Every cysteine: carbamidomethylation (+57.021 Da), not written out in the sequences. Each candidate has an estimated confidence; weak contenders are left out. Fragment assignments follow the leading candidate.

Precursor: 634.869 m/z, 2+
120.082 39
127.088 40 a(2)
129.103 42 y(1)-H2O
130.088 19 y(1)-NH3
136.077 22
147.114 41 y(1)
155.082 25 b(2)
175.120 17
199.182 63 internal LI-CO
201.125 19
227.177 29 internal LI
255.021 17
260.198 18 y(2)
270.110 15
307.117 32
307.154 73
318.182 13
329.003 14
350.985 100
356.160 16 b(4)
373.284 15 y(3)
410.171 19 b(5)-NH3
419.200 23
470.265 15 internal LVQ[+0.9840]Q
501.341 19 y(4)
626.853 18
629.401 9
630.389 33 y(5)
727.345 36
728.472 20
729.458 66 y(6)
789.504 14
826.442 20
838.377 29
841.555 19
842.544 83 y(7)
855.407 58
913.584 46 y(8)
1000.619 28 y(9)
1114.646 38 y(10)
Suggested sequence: GPNSALVQ[+0.9840]QLIK (95%)
Modifications: deamidation on Q8
Chemical formula: C56H97N15O18
Theoretical neutral mass: 1267.7136 Da
Share of listed intensity explained: 52%
Source protein: Serine/threonine-protein phosphatase 6 regulatory subunit 3 (PPP6R3, Q5H9R7)
Residues: 475-486

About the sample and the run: Species: Homo sapiens. Proteins were subjected to digestion with trypsin. Fragmentation method: HCD.